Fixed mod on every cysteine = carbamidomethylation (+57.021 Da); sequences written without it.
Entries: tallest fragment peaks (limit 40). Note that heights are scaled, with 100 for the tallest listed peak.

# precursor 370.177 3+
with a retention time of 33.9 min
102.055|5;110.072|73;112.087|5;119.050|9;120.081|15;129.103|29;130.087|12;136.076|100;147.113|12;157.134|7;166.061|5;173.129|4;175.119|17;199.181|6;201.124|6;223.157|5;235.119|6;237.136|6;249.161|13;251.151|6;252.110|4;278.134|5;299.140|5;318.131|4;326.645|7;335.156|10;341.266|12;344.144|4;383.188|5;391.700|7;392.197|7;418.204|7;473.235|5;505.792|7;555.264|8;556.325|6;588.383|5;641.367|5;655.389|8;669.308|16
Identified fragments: y(1) +R = 175.12; y(3) +NE = 418.20; y(4) +H = 555.26; y(4) 2+ = 278.13; y(5) +N = 669.31; y(5) 2+ = 335.16; y(6) 2+ +I = 391.70; y(7) 2+ +Y = 473.24; y(5)-NH3 2+ = 326.65; y(6)-NH3 2+ = 383.19; a(2) = 299.14; internal-NH = 252.11; E immonium = 102.06; H immonium = 110.07; R-NH3 immonium = 112.09; Y immonium = 136.08
Proposed peptides:
1) YYINHNER: 0.99
Mods: none
Formula: C49H69N15O15
Calculated mass: 1107.5098 Da
Matched intensity: 58%
Neutral mass: 1107.509 Da
Residues whose order the peaks leave open: N6-E7

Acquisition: The sample under study is from Homo sapiens. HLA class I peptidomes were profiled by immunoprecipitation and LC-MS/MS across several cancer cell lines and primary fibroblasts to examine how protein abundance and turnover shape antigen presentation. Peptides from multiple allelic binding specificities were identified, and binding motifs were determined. Sample conditions: material: cells; extract: HLA class I bound peptides (immunoprecipitation); fraction: SCX fraction 3. Spectra were acquired by HCD fragmentation.